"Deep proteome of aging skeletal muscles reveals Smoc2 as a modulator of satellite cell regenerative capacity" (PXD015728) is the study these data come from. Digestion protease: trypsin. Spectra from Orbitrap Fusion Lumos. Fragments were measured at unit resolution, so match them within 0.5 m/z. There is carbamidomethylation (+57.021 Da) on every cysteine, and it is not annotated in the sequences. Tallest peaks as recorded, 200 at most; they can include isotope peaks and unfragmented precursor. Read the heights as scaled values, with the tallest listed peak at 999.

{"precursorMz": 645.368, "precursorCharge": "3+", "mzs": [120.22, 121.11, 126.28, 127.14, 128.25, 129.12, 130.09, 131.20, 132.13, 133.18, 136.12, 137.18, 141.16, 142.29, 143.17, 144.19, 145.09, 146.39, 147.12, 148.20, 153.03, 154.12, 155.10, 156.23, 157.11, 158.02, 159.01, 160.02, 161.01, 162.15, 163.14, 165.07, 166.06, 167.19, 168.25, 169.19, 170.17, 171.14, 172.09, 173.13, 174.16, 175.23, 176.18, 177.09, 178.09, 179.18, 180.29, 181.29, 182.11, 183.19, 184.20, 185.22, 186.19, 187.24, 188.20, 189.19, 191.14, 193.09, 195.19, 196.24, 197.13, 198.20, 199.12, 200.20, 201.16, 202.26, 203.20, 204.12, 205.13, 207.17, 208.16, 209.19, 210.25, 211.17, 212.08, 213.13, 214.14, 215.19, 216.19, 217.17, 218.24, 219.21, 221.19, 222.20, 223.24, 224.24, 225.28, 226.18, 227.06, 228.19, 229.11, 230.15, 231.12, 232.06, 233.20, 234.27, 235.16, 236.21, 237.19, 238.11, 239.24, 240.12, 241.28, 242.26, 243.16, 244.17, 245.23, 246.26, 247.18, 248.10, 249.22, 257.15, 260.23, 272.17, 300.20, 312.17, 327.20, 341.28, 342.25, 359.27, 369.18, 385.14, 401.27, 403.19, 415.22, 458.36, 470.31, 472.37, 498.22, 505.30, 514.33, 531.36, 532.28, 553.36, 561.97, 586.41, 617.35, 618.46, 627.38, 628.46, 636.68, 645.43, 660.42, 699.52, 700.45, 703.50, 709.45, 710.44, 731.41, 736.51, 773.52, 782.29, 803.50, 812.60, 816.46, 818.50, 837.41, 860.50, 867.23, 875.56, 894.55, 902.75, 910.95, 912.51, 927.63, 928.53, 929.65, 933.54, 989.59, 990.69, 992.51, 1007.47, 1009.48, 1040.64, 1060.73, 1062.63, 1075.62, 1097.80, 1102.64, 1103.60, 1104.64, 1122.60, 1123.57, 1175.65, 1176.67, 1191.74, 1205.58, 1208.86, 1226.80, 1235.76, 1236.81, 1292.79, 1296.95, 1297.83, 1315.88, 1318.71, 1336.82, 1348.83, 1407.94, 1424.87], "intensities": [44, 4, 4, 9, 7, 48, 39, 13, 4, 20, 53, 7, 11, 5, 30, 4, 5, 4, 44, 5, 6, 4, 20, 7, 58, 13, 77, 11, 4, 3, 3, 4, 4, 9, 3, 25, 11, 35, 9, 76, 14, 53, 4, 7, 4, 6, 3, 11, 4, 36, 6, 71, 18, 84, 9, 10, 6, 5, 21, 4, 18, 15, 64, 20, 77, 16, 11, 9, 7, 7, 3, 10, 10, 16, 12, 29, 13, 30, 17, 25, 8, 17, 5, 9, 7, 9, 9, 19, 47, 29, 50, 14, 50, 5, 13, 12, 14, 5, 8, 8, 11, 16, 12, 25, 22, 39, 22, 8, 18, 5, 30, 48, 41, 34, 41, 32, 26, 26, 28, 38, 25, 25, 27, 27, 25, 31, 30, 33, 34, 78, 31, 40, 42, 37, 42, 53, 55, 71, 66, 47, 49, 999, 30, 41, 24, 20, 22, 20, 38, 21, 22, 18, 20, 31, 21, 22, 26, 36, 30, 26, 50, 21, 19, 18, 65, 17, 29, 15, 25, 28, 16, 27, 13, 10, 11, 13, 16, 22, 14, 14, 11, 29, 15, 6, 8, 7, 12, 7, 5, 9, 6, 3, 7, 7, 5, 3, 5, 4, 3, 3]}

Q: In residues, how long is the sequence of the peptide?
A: Residues: 18.

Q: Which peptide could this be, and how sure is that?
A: LAMGHQAQGLDLLQVVLK (confident)

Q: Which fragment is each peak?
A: 129.12 y1-18, 147.12 y1, 157.11 a2, 167.19 b2-18, 185.22 b2, 242.26 y2-18, 260.23 y2, 341.28 y3-18, 359.27 y3, 458.36 y4, 561.97 b11(2+), 586.41 y5, 618.46 b12(2+), 699.52 y6, 700.45 y6 iso1, 709.45 b7, 812.60 y7, 837.41 b8, 875.56 y16(2+), 927.63 y8, 928.53 y8 iso1, 1007.47 b10, 1040.64 y9, 1097.80 y10, 1122.60 b11, 1123.57 b11 iso1, 1235.76 b12, 1236.81 b12 iso1, 1296.95 y12, 1297.83 y12 iso1, 1348.83 b13, 1424.87 y13

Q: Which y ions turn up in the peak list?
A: y1, y2, y3, y4, y5, y6, y7, y8, y9, y10, y12, y13 and y16.